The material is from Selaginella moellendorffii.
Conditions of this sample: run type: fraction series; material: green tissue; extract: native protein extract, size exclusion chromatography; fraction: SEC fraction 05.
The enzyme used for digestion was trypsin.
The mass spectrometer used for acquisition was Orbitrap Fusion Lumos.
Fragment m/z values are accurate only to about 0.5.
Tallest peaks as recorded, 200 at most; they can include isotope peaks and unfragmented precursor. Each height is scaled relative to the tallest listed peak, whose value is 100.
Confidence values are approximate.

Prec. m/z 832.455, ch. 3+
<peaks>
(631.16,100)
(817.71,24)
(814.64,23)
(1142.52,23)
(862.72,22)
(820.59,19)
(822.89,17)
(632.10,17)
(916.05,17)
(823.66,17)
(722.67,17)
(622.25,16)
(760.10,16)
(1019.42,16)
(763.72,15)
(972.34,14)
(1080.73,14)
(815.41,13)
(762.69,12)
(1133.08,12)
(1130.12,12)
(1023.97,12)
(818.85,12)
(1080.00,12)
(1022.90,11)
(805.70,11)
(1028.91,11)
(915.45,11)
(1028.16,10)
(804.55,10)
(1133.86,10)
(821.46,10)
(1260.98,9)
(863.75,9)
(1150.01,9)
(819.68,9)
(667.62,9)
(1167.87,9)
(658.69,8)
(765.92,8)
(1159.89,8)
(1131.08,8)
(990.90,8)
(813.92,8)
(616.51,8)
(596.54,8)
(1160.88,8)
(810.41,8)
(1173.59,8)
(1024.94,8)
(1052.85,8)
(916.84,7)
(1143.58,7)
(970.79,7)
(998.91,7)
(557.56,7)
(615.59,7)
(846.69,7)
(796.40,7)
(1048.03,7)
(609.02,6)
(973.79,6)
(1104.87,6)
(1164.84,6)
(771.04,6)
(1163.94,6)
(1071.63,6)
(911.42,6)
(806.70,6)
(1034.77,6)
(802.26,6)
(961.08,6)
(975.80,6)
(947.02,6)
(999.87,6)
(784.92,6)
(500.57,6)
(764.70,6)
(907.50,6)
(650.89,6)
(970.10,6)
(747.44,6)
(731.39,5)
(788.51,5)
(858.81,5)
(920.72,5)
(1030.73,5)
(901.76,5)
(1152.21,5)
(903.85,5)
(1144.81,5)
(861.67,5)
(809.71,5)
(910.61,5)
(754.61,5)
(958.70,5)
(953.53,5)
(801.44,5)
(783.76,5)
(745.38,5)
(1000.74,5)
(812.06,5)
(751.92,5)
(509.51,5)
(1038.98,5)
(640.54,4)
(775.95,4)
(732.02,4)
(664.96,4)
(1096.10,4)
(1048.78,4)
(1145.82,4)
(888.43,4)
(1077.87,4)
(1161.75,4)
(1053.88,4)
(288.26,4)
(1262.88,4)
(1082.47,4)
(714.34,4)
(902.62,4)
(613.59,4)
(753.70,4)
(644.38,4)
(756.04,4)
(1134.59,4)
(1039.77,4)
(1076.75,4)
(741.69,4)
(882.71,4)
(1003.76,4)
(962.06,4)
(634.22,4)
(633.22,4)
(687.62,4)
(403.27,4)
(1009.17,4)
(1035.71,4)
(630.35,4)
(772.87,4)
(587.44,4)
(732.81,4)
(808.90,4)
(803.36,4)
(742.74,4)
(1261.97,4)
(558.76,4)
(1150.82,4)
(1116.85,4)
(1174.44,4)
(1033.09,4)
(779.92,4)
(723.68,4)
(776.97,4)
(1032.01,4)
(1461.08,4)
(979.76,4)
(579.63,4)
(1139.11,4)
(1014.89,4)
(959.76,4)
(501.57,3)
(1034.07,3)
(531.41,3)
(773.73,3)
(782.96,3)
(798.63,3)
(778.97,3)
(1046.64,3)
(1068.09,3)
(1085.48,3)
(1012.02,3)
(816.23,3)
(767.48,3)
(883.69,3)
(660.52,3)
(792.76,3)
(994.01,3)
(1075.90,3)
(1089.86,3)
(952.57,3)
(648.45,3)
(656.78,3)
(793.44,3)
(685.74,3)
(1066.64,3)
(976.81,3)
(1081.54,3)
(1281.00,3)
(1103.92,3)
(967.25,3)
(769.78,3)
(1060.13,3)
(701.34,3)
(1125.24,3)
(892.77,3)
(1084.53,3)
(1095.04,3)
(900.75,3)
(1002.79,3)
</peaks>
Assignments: 288.26 = y2, 722.67 = b14²⁺, 804.55 = y14²⁺, 805.70 = y7, 806.70 = y7 M+1, 817.71 = b15²⁺, 862.72 = y8, 863.75 = y8 M+1, 888.43 = b9, 1028.16 = y19²⁺, 1133.08 = y21-H2O²⁺, 1142.52 = y21²⁺
Top candidate: LVDIGPVHGQQALDW[Trp->Kynurenin]GFTGVLLR (prob. 85%) or something unlisted (prob. 15%)
Intensity explained: 11%
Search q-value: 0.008
Protein: NADH dehydrogenase [ubiquinone] iron-sulfur protein 2 (nad7, F2YI96)
Taxon: Selaginella moellendorffii
Order not fixed by the main ion series: L1-V2, D3-I4, G5-G9, Q10-D14, F17-L21, L22-R23